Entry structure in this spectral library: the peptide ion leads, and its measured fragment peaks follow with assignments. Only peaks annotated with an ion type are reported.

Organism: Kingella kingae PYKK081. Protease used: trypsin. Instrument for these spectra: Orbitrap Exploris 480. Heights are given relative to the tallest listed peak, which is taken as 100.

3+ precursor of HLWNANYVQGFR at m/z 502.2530
120.081 14 immonium F
136.076 95 immonium Y
158.093 14 y1-NH3
175.119 20 y1
186.088 8 internal NA
223.155 14 a2
251.150 26 b2
311.659 8 b5(2+)
362.185 5 y3-NH3
379.211 37 y3
437.228 11 b3
450.214 7 b7(2+)
490.242 17 y4-NH3
507.269 100 y4
551.273 40 b4
606.337 48 y5
622.312 29 b5
719.331 9 b6-NH3
736.357 44 b6
769.398 21 y6
882.380 8 b7-NH3
899.421 16 b7
Reliability: 99%